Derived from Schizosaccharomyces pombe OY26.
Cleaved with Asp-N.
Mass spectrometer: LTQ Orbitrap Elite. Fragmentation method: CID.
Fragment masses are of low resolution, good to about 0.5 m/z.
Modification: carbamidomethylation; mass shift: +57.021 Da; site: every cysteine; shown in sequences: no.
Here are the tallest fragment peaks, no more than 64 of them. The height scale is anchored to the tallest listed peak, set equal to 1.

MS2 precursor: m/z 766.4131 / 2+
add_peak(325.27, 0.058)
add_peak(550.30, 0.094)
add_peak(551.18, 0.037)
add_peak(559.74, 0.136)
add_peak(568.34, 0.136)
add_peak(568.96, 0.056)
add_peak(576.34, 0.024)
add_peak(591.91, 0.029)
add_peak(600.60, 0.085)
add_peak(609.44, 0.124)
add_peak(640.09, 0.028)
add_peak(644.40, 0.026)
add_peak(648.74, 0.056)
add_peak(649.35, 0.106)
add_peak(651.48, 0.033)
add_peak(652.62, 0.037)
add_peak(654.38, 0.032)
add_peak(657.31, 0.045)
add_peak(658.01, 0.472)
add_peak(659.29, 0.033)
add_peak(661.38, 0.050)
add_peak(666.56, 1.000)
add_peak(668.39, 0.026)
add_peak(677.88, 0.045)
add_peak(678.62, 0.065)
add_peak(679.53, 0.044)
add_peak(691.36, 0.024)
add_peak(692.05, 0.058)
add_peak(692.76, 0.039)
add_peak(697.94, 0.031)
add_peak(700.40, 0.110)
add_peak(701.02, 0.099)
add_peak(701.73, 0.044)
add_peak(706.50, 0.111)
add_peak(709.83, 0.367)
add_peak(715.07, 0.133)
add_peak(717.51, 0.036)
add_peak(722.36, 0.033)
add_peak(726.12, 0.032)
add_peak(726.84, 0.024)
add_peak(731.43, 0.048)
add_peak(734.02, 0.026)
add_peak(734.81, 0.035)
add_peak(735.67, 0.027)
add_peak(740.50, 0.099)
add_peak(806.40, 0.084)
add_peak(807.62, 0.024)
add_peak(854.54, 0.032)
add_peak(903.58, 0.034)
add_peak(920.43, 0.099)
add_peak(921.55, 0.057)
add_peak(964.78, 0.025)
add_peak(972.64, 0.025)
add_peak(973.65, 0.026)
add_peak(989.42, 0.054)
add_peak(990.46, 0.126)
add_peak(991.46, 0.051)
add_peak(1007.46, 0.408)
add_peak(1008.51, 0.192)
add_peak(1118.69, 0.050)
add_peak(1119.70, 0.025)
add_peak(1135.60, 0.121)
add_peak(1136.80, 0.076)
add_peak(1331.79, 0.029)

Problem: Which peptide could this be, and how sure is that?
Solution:
#1 LSPVKSNKQSSSRN, 99%

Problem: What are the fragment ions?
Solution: 550.30 y5 | 551.18 y5+i | 568.34 y10²⁺ | 661.38 y6-NH3 | 666.56 y12²⁺ | 700.40 b13²⁺ | 709.83 y13²⁺ | 806.40 y7 | 854.54 b8 | 920.43 y8 | 921.55 y8+i | 989.42 y9-H2O | 990.46 y9-NH3 | 991.46 y9-NH3+i | 1007.46 y9 | 1008.51 y9+i | 1135.60 y10 | 1331.79 y12

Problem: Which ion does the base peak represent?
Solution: m/z 666.56 is y12²⁺: the last 12 residues (PVKSNKQSSSRN), charge 2+.